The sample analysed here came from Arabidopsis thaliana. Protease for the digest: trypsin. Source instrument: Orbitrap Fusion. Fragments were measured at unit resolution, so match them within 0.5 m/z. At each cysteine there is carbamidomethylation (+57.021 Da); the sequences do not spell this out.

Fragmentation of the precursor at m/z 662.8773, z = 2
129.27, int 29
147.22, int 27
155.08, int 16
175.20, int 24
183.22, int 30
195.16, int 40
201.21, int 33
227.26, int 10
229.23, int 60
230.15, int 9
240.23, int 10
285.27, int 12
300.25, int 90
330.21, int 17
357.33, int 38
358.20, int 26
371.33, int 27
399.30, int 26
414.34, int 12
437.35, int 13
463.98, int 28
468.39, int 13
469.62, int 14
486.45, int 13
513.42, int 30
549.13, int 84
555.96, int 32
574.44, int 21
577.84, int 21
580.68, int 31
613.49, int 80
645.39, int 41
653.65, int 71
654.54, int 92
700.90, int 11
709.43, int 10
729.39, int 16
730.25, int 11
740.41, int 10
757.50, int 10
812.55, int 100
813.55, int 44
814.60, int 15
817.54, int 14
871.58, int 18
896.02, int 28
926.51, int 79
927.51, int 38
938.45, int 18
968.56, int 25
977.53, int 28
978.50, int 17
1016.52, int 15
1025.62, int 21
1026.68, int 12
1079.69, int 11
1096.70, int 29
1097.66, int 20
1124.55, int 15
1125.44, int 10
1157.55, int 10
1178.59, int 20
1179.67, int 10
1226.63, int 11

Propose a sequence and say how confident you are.
VEAVNPTKEPLK, 0.99

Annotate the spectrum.
y(7) 812.55 | b(3) 300.25 | y(10)^2 549.13 | y(11)^2 613.49 | y(8) 926.51 | p-H2O^2 653.65 | b(2) 229.23 | y(7) iso1 813.55 | y(3) 357.33 | y(8) iso1 927.51 | a(2) 201.21 | b(5) or y(9)^2 513.42 | y(10) 1096.70 | y(1)-H2O 129.27 | y(8)^2 463.98 | a(4) 371.33 | y(1) 147.22 | b(4) 399.30 | b(9) 968.56 | y(9) 1025.62 | y(10) iso1 1097.66 | b(11) 1178.59 | y(4) 486.45 | y(4)-H2O 468.39 | y(9) iso1 1026.68 | y(10)-NH3 1079.69 | b(11) iso1 1179.67

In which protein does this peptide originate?
Probable plastid-lipid-associated protein 4, chloroplastic (PAP4, Q9LU85), residues 106 to 117; the same sequence is also encoded elsewhere (other genes: 7).

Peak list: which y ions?
y1, y3, y4, y7, y8, y9, y10 and y11.